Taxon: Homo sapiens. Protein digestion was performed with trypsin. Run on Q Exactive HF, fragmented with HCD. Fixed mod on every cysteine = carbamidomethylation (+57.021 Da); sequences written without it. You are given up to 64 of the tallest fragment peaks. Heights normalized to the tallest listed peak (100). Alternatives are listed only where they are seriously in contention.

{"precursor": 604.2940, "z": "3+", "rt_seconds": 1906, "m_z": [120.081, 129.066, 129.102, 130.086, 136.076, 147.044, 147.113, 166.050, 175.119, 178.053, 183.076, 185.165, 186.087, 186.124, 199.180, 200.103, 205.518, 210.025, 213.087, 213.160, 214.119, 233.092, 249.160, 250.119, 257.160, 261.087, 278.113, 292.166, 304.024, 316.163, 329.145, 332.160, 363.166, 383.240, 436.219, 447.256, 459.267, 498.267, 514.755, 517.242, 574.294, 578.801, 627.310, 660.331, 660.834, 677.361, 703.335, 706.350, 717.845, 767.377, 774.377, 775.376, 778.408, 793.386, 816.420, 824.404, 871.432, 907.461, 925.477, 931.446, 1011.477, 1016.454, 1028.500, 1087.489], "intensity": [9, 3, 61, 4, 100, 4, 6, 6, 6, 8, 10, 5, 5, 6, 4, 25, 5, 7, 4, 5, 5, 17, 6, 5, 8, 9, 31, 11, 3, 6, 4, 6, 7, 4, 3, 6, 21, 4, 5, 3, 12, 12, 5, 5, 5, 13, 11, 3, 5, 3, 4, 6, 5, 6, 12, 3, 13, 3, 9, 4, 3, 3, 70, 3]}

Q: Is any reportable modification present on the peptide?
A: Modifications to report: none.

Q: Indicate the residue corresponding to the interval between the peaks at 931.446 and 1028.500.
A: They sit 97.054 apart, and that matches proline (P) (residue mass 97.053).

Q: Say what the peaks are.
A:
136.076 immonium Y
175.119 y1
186.124 int. NV-CO
213.087 int. PD
214.119 int. NV
250.119 a2
261.087 b2-NH3
278.113 b2
292.166 int. YK
329.145 int. NVD
459.267 y4
514.755 y9^2+
574.294 y5
578.801 y10^2+
660.331 y11^2+
660.834 y11^2+ isotope
703.335 y6
717.845 y12^2+
767.377 y13^2+
816.420 y7
824.404 y14^2+
931.446 y8
1011.477 y9-NH3
1028.500 y9

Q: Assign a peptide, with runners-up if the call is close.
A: YNVDYKPDIEDGNLR (near certain)